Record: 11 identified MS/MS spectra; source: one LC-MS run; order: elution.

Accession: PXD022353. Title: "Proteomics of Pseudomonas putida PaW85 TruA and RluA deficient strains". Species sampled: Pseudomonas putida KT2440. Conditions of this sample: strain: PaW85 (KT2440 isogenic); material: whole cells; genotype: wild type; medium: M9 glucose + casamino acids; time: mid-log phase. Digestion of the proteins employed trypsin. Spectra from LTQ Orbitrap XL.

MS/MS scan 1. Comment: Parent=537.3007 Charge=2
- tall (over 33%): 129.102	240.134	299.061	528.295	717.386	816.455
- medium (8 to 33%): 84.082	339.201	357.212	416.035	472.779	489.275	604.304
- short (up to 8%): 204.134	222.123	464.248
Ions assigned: y2 +GK 204.134, y4 +RE 489.275, y5 +D 604.304, y6 +I 717.386, y7 +V 816.455, y8++ +K 472.779, b3 +EKV 357.212, b8++ 464.248, y1-H2O 129.102, b2-H2O 240.134, b3-H2O 339.201, precursor-H2O++ 528.295, imm K-NH3 84.082
Top hit: EKVIDREGK (very strong, 99%)
Calculated mass: 1072.5877 Da
Intensity explained: 88%
Bond coverage: 7 of 8
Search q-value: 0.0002
Taxon: Pseudomonas putida
Observed mass: 1072.587 Da
Order not fixed by the main ion series: R6-E7

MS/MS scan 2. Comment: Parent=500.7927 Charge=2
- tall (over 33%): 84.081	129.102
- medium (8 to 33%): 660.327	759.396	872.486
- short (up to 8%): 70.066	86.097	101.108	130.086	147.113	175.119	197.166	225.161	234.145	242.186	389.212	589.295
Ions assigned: y1 +K 147.113, y3 +NQ 389.212, y5 +AE 589.295, y6 +A 660.327, y7 +V 759.396, y8 +L 872.486, b2 +KL 242.186, y1-H2O 129.102, y1-NH3 130.086, b2-NH3 225.161, a1 101.108, imm K-NH3 84.081, imm L/I 86.097
Top hit: KLVAAENQK (very strong, 99%)
Calculated mass: 999.5713 Da
Intensity explained: 94%
Bond coverage: 6 of 8
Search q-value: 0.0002
Taxon: Pseudomonas putida
Observed mass: 999.571 Da
Order not fixed by the main ion series: A5-E6, N7-Q8

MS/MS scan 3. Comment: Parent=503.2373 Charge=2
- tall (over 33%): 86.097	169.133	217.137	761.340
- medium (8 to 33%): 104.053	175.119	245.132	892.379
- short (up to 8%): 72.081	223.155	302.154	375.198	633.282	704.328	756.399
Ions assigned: y1 +R 175.119, y3 +AE 375.198, y5 +EE 633.282, y6 +A 704.328, y7 +G 761.340, y8 +M 892.379, b2 +LM 245.132, b3 +G 302.154, a2 217.137, imm L/I 86.097, imm M 104.053
Top hit: LMGAEEAER (very strong, 99%)
Calculated mass: 1004.4597 Da
Intensity explained: 77%
Bond coverage: 6 of 8
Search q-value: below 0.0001
Taxon: Pseudomonas putida
Observed mass: 1004.460 Da
Order not fixed by the main ion series: A7-E8

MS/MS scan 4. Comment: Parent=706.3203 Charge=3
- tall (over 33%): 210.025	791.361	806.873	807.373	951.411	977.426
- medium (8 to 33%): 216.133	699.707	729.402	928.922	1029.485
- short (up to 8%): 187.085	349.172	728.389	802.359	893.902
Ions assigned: y3 +SDK 349.172, y7 791.361, y9 +GE 977.426, y16++ 893.902, y17++ +D 951.411, b2 +SK 216.133
Top hit: SKDGSNFEFKGEPVMDSDK (strong, 90%)
Calculated mass: 2115.9419 Da
Intensity explained: 36%
Bond coverage: 5 of 18
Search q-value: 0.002
Taxon: Pseudomonas putida
Observed mass: 2115.939 Da
Order not fixed by the main ion series: S1-K2, G4-K10, G11-E12, P13-D16, S17-K19

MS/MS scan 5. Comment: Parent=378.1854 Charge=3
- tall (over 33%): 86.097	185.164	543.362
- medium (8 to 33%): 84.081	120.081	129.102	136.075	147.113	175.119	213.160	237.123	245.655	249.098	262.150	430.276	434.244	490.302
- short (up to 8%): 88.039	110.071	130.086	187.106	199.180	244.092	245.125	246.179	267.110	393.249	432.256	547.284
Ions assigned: y1 +K 147.113, y2 +V 246.179, y3 +F 393.249, y4 +P 490.302, y4++ 245.655, b2 +EH 267.110, y1-H2O 129.102, y1-NH3 130.086, b2-H2O 249.098, imm K-NH3 84.081, imm D 88.039, imm H 110.071, imm F 120.081
Top hit: EHFNDPFVK (very strong, 99%)
Calculated mass: 1131.5349 Da
Intensity explained: 30%
Bond coverage: 5 of 8
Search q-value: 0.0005
Taxon: Pseudomonas putida
Observed mass: 1131.534 Da
Order not fixed by the main ion series: E1-H2, F3-D5

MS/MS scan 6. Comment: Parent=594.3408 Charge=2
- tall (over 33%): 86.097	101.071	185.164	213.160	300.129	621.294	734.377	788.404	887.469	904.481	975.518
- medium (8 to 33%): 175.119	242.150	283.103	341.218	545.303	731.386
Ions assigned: y1 +R 175.119, y6 621.294, y7 +I 734.377, y9 +GI 904.481, y10 +A 975.518, b2 +VL 213.160, b4 +AG 341.218, a2 185.164, int(LAG) 242.150, imm L/I 86.097
Top hit: VLAGIINSSTGR (very strong, 99%)
Calculated mass: 1186.6670 Da
Intensity explained: 63%
Bond coverage: 6 of 11
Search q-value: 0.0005
Taxon: Pseudomonas putida
Observed mass: 1186.667 Da
Order not fixed by the main ion series: V1-L2, N7-G11
Apparently also in the isolation window: NGQVGWELQR, 2+, precursor 593.80. Ions: b3 300.129, y4 545.303, y5 731.386, y6 788.404, y7 887.469

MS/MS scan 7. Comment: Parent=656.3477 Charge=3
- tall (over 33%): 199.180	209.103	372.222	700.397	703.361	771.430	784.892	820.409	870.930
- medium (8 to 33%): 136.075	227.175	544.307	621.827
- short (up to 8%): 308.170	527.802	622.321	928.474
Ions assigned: y9 928.474, y12++ +TGR 621.827, y13++ +Y 703.361, y14++ +Y 784.892, y15++ +A 820.409, y16++ +T 870.930, b2 +LL 227.175, b5-H2O 544.307, a2 199.180, imm Y 136.075
Top hit: LLTAYYTGRPDATVAAQR (strong, 90%)
Calculated mass: 1966.0272 Da
Intensity explained: 64%
Bond coverage: 6 of 17
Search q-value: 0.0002
Taxon: Pseudomonas putida
Observed mass: 1966.021 Da
Order not fixed by the main ion series: T7-R9, P10-R18
Apparently also in the isolation window: AHVTKPVVSYIAGVTAPAGK, 3+, precursor 656.04. Ions: b2 209.103, b3 308.170, y4 372.222, y8 700.397, y9 771.430

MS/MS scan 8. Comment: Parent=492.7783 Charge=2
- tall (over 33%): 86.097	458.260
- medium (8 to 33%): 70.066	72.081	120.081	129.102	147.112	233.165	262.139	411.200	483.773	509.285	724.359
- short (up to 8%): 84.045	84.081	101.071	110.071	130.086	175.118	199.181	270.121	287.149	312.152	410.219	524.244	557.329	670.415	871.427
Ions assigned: y1 +K 147.112, y2 +D 262.139, y4 +PV 458.260, y5 +V 557.329, y6 +L 670.415, y1-H2O 129.102, y1-NH3 130.086, b3-H2O 410.219, b3-NH3 411.200, b4-H2O 509.285, a1 101.071, a2 287.149, precursor-H2O++ 483.773, int(PVD) 312.152, imm P 70.066, imm V 72.081, imm Q-NH3 84.045, imm K-NH3 84.081, imm L/I 86.097
Top hit: QWLVPVDK (very strong, 99%)
Calculated mass: 983.5440 Da
Intensity explained: 80%
Bond coverage: 5 of 7
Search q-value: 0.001
Taxon: Pseudomonas putida
Observed mass: 983.542 Da
Order not fixed by the main ion series: Q1-W2, P5-V6

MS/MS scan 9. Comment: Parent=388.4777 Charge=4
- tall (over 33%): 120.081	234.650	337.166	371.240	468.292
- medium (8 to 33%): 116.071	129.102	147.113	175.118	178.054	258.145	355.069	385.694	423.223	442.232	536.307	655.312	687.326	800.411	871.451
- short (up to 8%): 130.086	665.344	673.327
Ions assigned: y1 +R 175.118, y3 +PV 371.240, y4 +P 468.292, y4++ 234.650, b7 687.326, b8 +I 800.411, b9 +A 871.451
Top hit: ASGKDEVIALVPPVR (strong, 90%)
Calculated mass: 1549.8828 Da
Intensity explained: 50%
Bond coverage: 6 of 14
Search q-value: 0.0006
Taxon: Pseudomonas putida
Observed mass: 1549.882 Da
Order not fixed by the main ion series: A1-V7, L10-V11, P13-V14

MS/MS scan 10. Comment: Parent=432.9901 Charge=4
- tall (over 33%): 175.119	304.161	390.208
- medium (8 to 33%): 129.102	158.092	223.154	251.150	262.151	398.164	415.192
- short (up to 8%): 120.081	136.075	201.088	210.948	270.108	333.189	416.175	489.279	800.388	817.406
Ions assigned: y1 +R 175.119, y2 +S 262.151, y3 +A 333.189, y4 +G 390.208, y5 +V 489.279, b2 +HL 251.150, b7 800.388, y1-NH3 158.092, a2 223.154, imm Y 136.075
Top hit: HLYSLADKLGAAVGASR (strong, 90%)
Calculated mass: 1727.9319 Da
Intensity explained: 66%
Bond coverage: 7 of 16
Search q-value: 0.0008
Taxon: Pseudomonas putida
Observed mass: 1727.931 Da
Order not fixed by the main ion series: H1-L2, Y3-D7, K8-A12

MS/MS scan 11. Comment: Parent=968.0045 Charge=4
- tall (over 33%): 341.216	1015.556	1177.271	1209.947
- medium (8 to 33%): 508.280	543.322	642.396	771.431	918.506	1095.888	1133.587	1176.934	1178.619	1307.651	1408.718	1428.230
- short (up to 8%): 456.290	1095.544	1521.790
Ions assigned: y4 456.290, y5 +S 543.322, y6 +V 642.396, y7 +E 771.431, y8 +F 918.506, y9 +P 1015.556, y9++ 508.280, y10 +Y 1178.619, y11 +E 1307.651, y12 +T 1408.718, y13 +I 1521.790, y27+++ 1095.544, y29+++ +MI 1176.934, y30+++ +V 1209.947, b3 +LQV 341.216, y29+++ iso1 1177.271
Top hit: LQVMIFEELVEHKLEQPHFITEYPFEVSPLAR (strong, 90%)
Calculated mass: 3867.9910 Da
Intensity explained: 87%
Bond coverage: 13 of 31
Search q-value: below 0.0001
Taxon: Pseudomonas putida
Observed mass: 3867.989 Da
Order not fixed by the main ion series: L1-Q2, M4-I5, F6-F19, P29-R32